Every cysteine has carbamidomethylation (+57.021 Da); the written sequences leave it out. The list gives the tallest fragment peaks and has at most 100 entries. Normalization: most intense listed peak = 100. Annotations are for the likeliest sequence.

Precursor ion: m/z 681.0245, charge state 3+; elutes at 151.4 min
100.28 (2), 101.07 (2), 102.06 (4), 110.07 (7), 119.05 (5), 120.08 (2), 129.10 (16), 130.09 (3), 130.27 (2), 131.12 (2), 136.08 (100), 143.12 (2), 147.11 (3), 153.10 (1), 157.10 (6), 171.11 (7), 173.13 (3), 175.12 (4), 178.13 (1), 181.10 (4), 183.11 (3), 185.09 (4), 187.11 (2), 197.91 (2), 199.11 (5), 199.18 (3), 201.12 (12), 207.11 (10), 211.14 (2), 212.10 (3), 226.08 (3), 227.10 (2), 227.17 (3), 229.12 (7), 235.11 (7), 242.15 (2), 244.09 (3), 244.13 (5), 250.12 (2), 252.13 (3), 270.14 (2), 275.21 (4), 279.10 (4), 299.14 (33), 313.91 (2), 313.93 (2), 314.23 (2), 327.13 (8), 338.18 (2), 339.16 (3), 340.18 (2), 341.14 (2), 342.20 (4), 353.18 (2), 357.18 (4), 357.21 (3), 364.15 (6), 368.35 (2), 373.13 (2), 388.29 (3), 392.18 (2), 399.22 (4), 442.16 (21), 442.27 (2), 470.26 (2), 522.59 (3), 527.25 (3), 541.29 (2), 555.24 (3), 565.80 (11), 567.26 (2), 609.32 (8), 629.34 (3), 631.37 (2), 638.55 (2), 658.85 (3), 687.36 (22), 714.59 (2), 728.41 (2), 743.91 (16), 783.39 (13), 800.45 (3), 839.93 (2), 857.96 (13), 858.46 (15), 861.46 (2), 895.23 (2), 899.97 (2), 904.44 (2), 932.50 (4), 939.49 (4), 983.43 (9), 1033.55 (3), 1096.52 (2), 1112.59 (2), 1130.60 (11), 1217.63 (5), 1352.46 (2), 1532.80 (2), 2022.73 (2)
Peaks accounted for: 147.11 -> y1, 275.21 -> y2, 388.29 -> y3, 631.37 -> y5, 861.46 -> y7, 932.50 -> y8, 1033.55 -> y9, 1130.60 -> y10, 565.80 -> y10^2, 1217.63 -> y11, 609.32 -> y11^2, 658.85 -> y12^2, 687.36 -> y13^2, 743.91 -> y14^2, 800.45 -> y15^2, 857.96 -> y16^2, 939.49 -> y17^2, 327.13 -> b2, 442.16 -> b3, 555.24 -> b4, 129.10 -> y1-H2O, 130.09 -> y1-NH3, 1112.59 -> y10-H2O, 299.14 -> a2, 527.25 -> a4, 143.12 -> internal-LG-CO, 157.10 -> internal-GV, 171.11 -> internal-LG, 181.10 -> internal-PT-H2O, 185.09 -> internal-SP, 187.11 -> internal-VS, 199.11 -> internal-PT, 199.18 -> internal-IL-CO, 201.12 -> internal-DI-CO, 226.08 -> internal-EN-H2O, 227.17 -> internal-IL, 229.12 -> internal-DI, 244.09 -> internal-EN, 244.13 -> internal-GVS, 252.13 -> internal-PTA-H2O, 270.14 -> internal-PTA, 279.10 -> internal-YD, 339.16 -> internal-NEL-H2O, 342.20 -> internal-DIL, 357.18 -> internal-NEL, 357.21 -> internal-LGVS, 373.13 -> internal-ENE, 392.18 -> internal-YDI, 399.22 -> internal-DILG, 102.06 -> Imm-E, 136.08 -> Imm-Y, 858.46 -> y16^2+i
Top hit: YYDILGVSPTATENELKK, 99%
Modifications: none | Formula: C92H145N21O31 | Share of listed intensity explained: 75% | Bond coverage: 15 of 17 | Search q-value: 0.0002 | Protein: BMA-DNJ-12 (bma-dnj-12, A0A0K0JCH0) | Protein positions: 7-24 | Species: Brugia malayi | Order taken from the database: T12-E13, N14-E15

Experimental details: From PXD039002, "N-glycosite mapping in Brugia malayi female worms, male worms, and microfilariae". Taxonomy: Brugia malayi. Conditions of this sample: material: whole worms; time: adult male; treatment: PNGase F deglycosylation in 18O water; extract: total tryptic peptides (no enrichment). Proteins were digested with trypsin. Spectrometer: Q Exactive.